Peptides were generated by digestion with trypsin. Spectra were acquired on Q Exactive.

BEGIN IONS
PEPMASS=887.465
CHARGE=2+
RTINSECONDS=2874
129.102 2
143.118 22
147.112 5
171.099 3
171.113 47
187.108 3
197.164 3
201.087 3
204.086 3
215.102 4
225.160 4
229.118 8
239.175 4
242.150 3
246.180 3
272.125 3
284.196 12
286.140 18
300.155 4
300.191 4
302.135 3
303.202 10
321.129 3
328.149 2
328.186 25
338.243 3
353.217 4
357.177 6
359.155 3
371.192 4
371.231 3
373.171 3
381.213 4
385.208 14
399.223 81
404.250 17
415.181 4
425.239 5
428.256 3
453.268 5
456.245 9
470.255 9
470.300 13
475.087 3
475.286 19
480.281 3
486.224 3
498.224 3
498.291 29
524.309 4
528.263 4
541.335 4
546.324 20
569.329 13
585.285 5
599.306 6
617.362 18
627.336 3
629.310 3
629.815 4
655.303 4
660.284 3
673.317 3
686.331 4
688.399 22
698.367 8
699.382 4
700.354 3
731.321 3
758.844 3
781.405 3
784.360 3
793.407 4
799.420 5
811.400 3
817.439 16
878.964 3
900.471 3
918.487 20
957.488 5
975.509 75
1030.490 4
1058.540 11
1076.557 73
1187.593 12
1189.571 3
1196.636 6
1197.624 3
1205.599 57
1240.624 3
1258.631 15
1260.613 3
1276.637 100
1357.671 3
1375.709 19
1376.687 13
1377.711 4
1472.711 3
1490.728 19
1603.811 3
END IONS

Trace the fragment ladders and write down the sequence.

Taking the precursor at m/z 887.465 with its charge of 2+, we get a neutral mass of 1772.915 Da.

y ions: C-terminus first, starting mass water plus a proton (19.018):
y1 147.112: +128.094 = K
y2 246.180: +99.068 = V
y3 303.202: +57.022 = G
y4 404.250: +101.048 = T
y5 475.286: +71.036 = A
y6 546.324: +71.038 = A
y7 617.362: +71.038 = A
y8 688.399: +71.037 = A
y9 817.439: +129.040 = E
y10 918.487: +101.048 = T
y11 975.509: +57.022 = G
y12 1076.557: +101.048 = T
y13 1205.599: +129.042 = E
y14 1276.637: +71.038 = A
y15 1375.709: +99.072 = V
y16 1490.728: +115.019 = D
y17 1603.811: +113.083 = L/I
From the end of the y ladder to the whole peptide (MH+): 170.11 = possibly A + V, or G + L/I (order not shown)

b fragments, read from the N-terminus, starting with one proton (1.007):
b2 171.113: +170.106 = possibly A + V, or G + L/I (order not shown)
b3 284.196: +113.083 = L/I
b4 399.223: +115.027 = D
b5 498.291: +99.068 = V
b6 569.329: +71.038 = A
b7 698.367: +129.038 = E
b8 799.420: +101.053 = T
b10 957.488: +158.068 = possibly A + S, or G + T (order not shown)

From these steps alone: [gap 170.106]LDVAETGTEAAAATGVK. L = Leu or Ile.

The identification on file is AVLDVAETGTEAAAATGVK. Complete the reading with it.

AV weighs 170.106, for the gap of 170.106.
Its calculated mass is 1772.916 Da, and the precursor gives 1772.915.

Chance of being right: 99%
Fragment ions: y1-H2O = 129.102; a2 = 143.118; y1 = 147.112; b2 = 171.113; internal DV-CO = 187.108; internal AE = 201.087; internal DV = 215.102; internal LD = 229.118; y2 = 246.180; internal EAA = 272.125; b3 = 284.196; internal DVA = 286.140; internal VAE = 300.155; internal AET = 302.135; y3 = 303.202; internal VLD = 328.186; internal AETG = 359.155; a4 = 371.231; internal TEAA = 373.171; b4-H2O = 381.213; b4 = 399.223; y4 = 404.250; internal DVAE = 415.181; a5 = 470.300; y5 = 475.286; b5-H2O = 480.281; b5 = 498.291; a6 = 541.335; y6 = 546.324; b6 = 569.329; y7 = 617.362; y14-H2O++ = 629.815; y8 = 688.399; b7 = 698.367; b8-H2O = 781.405; y17-H2O++ = 793.407; b8 = 799.420; y9 = 817.439; y10-H2O = 900.471; y10 = 918.487; b10 = 957.488; y11 = 975.509; y12-H2O = 1058.540; y12 = 1076.557; y13-H2O = 1187.593; y13 = 1205.599; y14-H2O = 1258.631; y14 = 1276.637; y15 = 1375.709; y16-H2O = 1472.711; y16 = 1490.728; y17 = 1603.811